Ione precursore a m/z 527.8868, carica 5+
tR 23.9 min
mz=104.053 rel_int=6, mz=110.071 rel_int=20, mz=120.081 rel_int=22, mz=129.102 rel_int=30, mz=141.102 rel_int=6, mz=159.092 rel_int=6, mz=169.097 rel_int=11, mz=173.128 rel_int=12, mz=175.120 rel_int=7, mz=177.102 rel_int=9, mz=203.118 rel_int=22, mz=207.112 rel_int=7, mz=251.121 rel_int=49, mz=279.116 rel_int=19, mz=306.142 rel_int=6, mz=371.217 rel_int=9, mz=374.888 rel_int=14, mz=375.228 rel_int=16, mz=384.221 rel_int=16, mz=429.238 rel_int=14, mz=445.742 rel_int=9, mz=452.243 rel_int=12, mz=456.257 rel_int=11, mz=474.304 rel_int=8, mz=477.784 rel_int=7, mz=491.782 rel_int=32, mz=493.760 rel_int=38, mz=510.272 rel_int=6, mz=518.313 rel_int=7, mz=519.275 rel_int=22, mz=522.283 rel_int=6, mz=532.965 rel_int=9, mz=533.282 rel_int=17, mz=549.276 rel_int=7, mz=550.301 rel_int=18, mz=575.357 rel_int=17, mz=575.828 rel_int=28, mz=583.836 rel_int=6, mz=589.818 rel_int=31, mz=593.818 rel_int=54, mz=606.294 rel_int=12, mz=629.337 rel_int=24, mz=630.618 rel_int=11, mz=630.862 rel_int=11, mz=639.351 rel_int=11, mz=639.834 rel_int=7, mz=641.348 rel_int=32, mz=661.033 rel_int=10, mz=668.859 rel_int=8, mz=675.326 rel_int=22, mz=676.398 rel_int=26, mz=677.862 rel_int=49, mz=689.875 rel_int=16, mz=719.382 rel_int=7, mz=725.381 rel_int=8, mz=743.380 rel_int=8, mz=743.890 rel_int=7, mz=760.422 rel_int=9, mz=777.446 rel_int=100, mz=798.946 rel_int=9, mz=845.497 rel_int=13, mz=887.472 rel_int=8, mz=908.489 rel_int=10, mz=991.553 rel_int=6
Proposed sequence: DHRPLLLHPAMPASIEINNRGQR
Estimated probability: 99%
Modified residues: none; Elemental formula: C113H187N39O32S; Calculated monoisotopic mass: 2634.3925 Da; Precursor mass error: +1.9 ppm; Explained intensity: 37%; Cleavages seen: 11 of 22; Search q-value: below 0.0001; Protein: DUF4340 domain-containing protein (Amuc_0006, B2UL64); Protein positions: 203-225; Protein's organism: Akkermansia muciniphila
Ions assigned: 593.818 (y10++), 677.862 (y12++), 493.760 (y8++), 641.348 (b11++), 491.782 (b8++), 575.828 (b10++), 629.337 (y11++), 110.071 (imm H), 550.301 (y9++), 384.221 (b10+++), 689.875 (b12++), 429.238 (y7++), 845.497 (b7), 452.243 (y12+++), 668.859 (y12-H2O++), 743.380 (y13++), 175.120 (y1), 207.112 (b5+++), 104.053 (imm M)

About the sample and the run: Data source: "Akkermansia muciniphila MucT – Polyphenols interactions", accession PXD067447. The sample is from Akkermansia muciniphila ATCC BAA-835. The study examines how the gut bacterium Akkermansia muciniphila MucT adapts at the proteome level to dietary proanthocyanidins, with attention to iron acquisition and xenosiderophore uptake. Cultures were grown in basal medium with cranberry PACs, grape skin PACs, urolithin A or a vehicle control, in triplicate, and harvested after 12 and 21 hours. Experimental condition: strain: MucT (ATCC BAA-835); material: cells; medium: basal medium; treatment: vehicle control; time: 21 h. Protein digestion was performed with trypsin. Recorded with HCD fragmentation (instrument: Orbitrap Exploris 480).